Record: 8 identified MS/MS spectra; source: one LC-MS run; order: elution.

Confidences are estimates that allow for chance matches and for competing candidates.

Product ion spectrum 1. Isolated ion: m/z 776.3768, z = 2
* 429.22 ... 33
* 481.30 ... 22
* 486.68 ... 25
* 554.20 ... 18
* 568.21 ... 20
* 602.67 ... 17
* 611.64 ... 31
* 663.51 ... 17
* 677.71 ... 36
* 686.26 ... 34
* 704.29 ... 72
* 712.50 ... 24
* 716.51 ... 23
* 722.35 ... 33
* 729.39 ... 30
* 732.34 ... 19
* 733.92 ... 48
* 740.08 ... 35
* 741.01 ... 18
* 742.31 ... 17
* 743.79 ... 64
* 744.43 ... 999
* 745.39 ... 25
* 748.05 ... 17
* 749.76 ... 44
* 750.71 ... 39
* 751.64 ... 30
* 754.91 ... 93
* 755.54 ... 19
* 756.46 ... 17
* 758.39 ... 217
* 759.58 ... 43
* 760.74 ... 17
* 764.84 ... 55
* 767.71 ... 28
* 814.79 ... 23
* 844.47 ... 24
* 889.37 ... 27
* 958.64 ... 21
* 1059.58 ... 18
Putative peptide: [TMT6plex]-QAM[Oxidation]SPSVAEC[Carbamidomethyl]AR
Certainty: 90%
Mods: a TMT 6/10/11-plex tag on the N-terminus, oxidation on M3 and carbamidomethylation on C10
Mass error: +0.4 ppm
Species: Homo sapiens
Order taken from the database: Q1-A2, M3-S4, P5-R12
Identified fragments: 429.22 b2+; 889.37 y8+

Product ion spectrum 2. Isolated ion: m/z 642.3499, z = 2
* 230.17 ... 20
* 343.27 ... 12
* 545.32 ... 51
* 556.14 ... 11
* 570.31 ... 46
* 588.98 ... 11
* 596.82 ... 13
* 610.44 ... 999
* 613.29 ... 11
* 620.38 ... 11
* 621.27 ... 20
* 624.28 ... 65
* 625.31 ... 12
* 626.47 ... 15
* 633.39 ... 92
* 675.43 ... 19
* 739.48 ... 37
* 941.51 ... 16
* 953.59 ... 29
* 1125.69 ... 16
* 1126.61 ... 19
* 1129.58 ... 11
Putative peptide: [TMT6plex]-ISDEM[Oxidation]SK[TMT6plex]
Certainty: 95%
Mods: a TMT 6/10/11-plex tag on the N-terminus, oxidation on M5 and a TMT 6/10/11-plex tag on K7
Mass error: +0.6 ppm
Order taken from the database: S2-D3, M5-K7
Identified fragments: 343.27 b1+; 545.32 b3+; 610.44 y3+; 633.39 prec-H2O++; 739.48 y4+

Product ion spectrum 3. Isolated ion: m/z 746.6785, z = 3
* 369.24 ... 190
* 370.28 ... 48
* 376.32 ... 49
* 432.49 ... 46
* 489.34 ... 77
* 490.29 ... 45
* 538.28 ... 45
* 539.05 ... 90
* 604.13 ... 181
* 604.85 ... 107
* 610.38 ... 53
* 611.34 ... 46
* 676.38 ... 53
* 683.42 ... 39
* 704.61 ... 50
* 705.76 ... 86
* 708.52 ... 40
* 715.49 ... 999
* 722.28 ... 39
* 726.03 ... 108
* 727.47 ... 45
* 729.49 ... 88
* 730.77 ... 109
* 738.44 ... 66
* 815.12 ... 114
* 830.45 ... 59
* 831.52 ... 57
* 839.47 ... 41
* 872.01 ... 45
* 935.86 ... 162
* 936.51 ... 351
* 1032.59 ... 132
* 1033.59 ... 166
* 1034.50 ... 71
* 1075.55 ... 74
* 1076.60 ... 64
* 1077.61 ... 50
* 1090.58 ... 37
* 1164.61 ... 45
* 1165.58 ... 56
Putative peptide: [TMT6plex]-TASPEDSDMPDHDLEPPR
Certainty: 99%
Mods: a TMT 6/10/11-plex tag on the N-terminus
Mass error: +1.2 ppm
Species: Homo sapiens
Order taken from the database: T1-S3, P4-E5, S7-D8, P10-E15, P16-R18
Identified fragments: 369.24 y3+; 370.28 y3+ M+1; 489.34 b3+; 538.28 y9++; 604.13 y10++; 715.49 b5+; 830.45 b6+; 935.86 b15++; 1032.59 b8+ or b17++; 1075.55 y9+; 1076.60 y9+ M+1

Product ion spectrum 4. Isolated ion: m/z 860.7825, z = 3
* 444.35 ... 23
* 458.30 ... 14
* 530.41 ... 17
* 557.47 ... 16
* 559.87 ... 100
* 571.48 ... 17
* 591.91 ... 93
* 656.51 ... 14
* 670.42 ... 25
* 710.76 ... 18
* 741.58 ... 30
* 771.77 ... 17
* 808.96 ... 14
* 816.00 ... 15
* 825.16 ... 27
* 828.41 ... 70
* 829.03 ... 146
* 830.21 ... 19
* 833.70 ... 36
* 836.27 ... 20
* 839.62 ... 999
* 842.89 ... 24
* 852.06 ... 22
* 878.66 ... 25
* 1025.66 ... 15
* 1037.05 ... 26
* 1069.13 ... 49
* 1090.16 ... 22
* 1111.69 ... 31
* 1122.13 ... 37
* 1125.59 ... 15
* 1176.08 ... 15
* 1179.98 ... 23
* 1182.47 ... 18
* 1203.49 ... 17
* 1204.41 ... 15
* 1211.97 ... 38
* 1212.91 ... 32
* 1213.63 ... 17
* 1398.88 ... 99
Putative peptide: [TMT6plex]-TLPNAIC[Carbamidomethyl]VGAGDK[TMT6plex]PM[Oxidation]NEYR
Certainty: 90%
Mods: a TMT 6/10/11-plex tag on the N-terminus, carbamidomethylation on C7, a TMT 6/10/11-plex tag on K13 and oxidation on M15
Mass error: +0.6 ppm
Species: Homo sapiens
Order taken from the database: T1-L2, P3-I6, C7-D12, P14-E17, Y18-R19
Identified fragments: 444.35 b2+; 591.91 y7++; 839.62 b6+; 878.66 b13++; 1069.13 y17++; 1122.13 b17++; 1398.88 b12+

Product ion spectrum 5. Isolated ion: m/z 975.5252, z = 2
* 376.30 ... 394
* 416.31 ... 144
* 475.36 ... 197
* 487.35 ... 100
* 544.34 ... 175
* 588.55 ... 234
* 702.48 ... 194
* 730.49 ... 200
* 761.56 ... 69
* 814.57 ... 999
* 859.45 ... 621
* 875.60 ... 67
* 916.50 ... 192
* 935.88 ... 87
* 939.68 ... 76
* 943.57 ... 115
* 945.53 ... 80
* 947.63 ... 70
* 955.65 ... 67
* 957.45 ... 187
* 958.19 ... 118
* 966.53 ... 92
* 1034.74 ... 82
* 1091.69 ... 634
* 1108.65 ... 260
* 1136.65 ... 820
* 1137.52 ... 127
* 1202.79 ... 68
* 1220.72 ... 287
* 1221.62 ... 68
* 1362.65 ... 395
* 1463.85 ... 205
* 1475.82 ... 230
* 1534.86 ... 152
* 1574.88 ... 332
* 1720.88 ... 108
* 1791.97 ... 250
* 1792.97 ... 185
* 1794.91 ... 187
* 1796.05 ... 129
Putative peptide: [TMT6plex]-GEAGWEGGYPEIVK[TMT6plex]
Certainty: 99%
Mods: a TMT 6/10/11-plex tag on the N-terminus and a TMT 6/10/11-plex tag on K14
Mass error: +3.0 ppm
Species: Homo sapiens
Order taken from the database: G1-E2, G8-Y9, P10-E11
Identified fragments: 376.30 y1+; 416.31 b2+; 475.36 y2+; 487.35 b3+; 544.34 b4+; 588.55 y3+; 702.48 a5+; 730.49 b5+; 814.57 y5+; 859.45 b6+; 916.50 b7+; 945.53 a8+; 955.65 b8-H2O+; 966.53 prec-H2O++; 1034.74 y7+; 1091.69 y8+; 1108.65 a9+; 1136.65 b9+; 1137.52 b9+ M+1; 1202.79 y9-H2O+; 1220.72 y9+; 1221.62 y9+ M+1; 1362.65 b11+; 1463.85 y11+; 1475.82 b12+; 1534.86 y12+; 1574.88 b13+

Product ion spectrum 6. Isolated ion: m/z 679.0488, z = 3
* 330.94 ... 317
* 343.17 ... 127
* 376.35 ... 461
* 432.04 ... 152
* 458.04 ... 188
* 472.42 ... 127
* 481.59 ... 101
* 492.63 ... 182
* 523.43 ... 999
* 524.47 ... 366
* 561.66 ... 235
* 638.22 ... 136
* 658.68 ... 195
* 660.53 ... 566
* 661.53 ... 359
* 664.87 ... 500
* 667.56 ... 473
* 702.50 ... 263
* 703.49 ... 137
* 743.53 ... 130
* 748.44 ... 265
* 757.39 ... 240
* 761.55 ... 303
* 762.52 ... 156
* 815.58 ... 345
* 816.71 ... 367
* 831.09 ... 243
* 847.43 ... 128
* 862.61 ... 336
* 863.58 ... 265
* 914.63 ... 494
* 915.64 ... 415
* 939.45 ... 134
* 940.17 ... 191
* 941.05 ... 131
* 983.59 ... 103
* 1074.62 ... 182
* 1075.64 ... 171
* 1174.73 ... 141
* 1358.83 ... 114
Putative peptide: [TMT6plex]-IETELVC[Carbamidomethyl]VTTHFK[TMT6plex]
Certainty: 99%
Mods: a TMT 6/10/11-plex tag on the N-terminus, carbamidomethylation on C7 and a TMT 6/10/11-plex tag on K13
Mass error: +1.0 ppm
Species: Homo sapiens
Order taken from the database: T3-E4
Identified fragments: 330.94 y3++; 376.35 y1+; 432.04 y5++; 458.04 b6++; 472.42 b2+; 481.59 y6++; 523.43 y2+; 524.47 y2+ M+1; 561.66 y7++; 638.22 b9++; 658.68 y9-H2O++; 660.53 y3+; 667.56 y9++; 702.50 b4+; 703.49 b4+ M+1; 743.53 y4-H2O+; 757.39 b11++; 761.55 y4+; 762.52 y4+ M+1; 815.58 b5+; 847.43 y12++; 862.61 y5+; 914.63 b6+; 1074.62 b7+

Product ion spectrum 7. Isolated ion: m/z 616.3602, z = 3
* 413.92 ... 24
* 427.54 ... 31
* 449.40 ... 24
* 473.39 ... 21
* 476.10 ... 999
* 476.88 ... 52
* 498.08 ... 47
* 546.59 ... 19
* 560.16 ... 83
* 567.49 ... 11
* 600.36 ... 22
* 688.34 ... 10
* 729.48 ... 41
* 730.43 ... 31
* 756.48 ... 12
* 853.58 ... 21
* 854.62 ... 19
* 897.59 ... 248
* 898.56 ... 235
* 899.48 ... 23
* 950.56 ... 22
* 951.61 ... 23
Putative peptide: [TMT6plex]-APPSFPAPPPWPK[TMT6plex]
Certainty: 90%
Mods: a TMT 6/10/11-plex tag on the N-terminus and a TMT 6/10/11-plex tag on K13
Mass error: +2.2 ppm
Species: Homo sapiens
Order taken from the database: A1-F5, P10-W11, P12-K13
Identified fragments: 413.92 b6++; 427.54 y5++; 449.40 b7++; 473.39 y2+; 476.10 y6++; 498.08 b8++; 560.16 y8++; 729.48 b5+; 756.48 y4+; 853.58 y5+; 897.59 b7+; 950.56 y6+

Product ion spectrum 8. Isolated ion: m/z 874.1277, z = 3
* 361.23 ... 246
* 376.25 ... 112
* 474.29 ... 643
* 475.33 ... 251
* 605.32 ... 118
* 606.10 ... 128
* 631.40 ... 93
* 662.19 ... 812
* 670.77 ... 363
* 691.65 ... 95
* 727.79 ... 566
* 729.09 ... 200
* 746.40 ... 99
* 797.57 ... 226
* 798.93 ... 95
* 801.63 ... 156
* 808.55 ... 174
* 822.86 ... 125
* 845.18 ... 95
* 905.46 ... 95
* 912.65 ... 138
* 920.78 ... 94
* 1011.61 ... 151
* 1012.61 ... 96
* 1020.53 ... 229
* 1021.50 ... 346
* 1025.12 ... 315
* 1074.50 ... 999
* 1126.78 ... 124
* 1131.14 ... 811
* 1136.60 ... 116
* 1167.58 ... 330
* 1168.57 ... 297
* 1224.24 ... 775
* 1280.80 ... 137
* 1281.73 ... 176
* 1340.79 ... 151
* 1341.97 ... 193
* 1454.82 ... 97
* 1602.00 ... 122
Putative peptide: [TMT6plex]-AQALLADVDTLLFDC[Carbamidomethyl]DGVLWR
Certainty: 99%
Mods: a TMT 6/10/11-plex tag on the N-terminus and carbamidomethylation on C15
Mass error: +1.6 ppm
Species: Homo sapiens
Order taken from the database: A1-A6, D7-V8, T10-L11, C15-V18, W20-R21
Identified fragments: 361.23 y2+; 474.29 y3+; 475.33 y3+ M+1; 605.32 b10-H2O++; 662.19 b11-H2O++; 670.77 b11++; 727.79 b12++; 797.57 b6+; 905.46 y7+; 912.65 y15++ or b7+; 1011.61 b8+; 1012.61 b8+ M+1; 1020.53 y8+; 1074.50 b18++; 1126.78 b9+; 1167.58 y9+; 1168.57 y9+ M+1; 1280.80 y10+; 1340.79 b11+

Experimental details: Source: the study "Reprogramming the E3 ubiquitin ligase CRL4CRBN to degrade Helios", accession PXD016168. This one is from Homo sapiens. Recorded for this sample: run type: fraction series; strain: Jurkat; material: cells; health: T-cell acute lymphoblastic leukemia cell line; time: 4 hours; tmt channels: vehicle (DMSO) x3, ALV1 1 µM, ALV2 1 µM; fraction: 19. Proteolysis was carried out with trypsin. Mass spectrometer Orbitrap Fusion Lumos, fragmentation CID. The fragment scans are low resolution (about ±0.5 m/z).